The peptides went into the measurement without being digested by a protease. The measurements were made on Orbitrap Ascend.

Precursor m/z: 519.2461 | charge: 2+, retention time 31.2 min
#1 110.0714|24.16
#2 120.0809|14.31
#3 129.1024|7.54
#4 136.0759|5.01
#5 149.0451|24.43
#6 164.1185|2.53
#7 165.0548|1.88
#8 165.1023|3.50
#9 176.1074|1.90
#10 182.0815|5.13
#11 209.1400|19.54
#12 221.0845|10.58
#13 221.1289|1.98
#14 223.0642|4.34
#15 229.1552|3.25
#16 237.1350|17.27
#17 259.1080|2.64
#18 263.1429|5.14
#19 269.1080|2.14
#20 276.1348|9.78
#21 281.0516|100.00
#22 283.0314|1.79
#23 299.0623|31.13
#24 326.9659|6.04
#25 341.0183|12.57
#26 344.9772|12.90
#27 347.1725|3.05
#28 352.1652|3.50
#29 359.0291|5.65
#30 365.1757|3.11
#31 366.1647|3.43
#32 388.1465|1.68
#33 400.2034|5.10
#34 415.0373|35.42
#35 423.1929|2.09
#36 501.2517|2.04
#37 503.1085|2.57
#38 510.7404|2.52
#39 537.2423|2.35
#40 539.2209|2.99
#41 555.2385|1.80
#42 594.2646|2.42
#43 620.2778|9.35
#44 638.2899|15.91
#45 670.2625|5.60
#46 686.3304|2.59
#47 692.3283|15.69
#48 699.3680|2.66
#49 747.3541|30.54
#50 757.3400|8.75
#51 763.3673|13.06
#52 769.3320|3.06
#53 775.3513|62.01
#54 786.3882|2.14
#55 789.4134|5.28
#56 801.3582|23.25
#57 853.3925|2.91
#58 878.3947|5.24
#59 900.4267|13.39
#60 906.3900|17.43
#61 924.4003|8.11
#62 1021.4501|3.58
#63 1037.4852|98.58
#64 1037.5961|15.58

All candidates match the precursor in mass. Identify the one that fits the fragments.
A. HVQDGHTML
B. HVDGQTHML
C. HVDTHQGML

Choice B (HVDGQTHML).

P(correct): 99%
Labelled peaks:
p 1037.49
b7 775.35
a7 747.35
Imm-H 110.07
y7 801.36
a2 209.14
b8 906.39
b2 237.14
b6 638.29
y8 900.43
b6-H2O 620.28
b7-H2O 757.34
a8 878.39
y2 263.14
y3 400.20
b3 352.17
y6 686.33
b5 537.24
y4 501.25